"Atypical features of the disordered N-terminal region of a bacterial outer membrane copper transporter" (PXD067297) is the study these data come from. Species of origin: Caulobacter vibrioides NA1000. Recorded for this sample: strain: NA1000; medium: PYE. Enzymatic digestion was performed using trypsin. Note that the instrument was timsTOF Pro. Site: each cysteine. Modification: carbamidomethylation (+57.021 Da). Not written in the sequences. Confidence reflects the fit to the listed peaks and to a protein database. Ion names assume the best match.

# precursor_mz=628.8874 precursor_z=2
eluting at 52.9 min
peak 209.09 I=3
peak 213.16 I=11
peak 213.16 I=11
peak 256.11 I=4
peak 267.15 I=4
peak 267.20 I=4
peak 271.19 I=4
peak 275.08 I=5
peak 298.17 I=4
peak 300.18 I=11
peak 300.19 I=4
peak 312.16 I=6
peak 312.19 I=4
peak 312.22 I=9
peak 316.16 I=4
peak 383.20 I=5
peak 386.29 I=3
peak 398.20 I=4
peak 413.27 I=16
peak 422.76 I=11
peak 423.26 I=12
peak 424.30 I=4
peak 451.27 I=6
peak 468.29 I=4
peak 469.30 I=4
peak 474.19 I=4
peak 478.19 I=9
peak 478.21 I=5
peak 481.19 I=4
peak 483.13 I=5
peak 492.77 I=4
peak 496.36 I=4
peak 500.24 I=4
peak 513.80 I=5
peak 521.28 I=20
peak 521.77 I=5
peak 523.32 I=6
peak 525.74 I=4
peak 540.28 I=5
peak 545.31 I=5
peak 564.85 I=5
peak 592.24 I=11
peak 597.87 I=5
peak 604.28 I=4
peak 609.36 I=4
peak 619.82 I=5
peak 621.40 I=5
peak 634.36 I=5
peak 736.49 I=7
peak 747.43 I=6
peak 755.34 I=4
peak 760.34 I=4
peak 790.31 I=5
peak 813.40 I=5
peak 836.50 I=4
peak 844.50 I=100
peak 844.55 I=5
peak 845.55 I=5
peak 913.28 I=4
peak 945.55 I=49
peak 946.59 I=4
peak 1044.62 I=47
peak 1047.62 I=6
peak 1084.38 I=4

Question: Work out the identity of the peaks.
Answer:
mz,ion
521.28,y4
634.36,y5
747.43,y6
844.50,y7
422.76,y7²⁺
945.55,y8
1044.62,y9
213.16,b2
312.22,b3
413.27,b4
736.49,b7
513.80,y9-H2O²⁺
312.19,int(TPL)
423.26,y7²⁺ isotope

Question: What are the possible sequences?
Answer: LVVTPLLAFQR
Match probability: 99%

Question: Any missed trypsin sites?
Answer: No missed sites.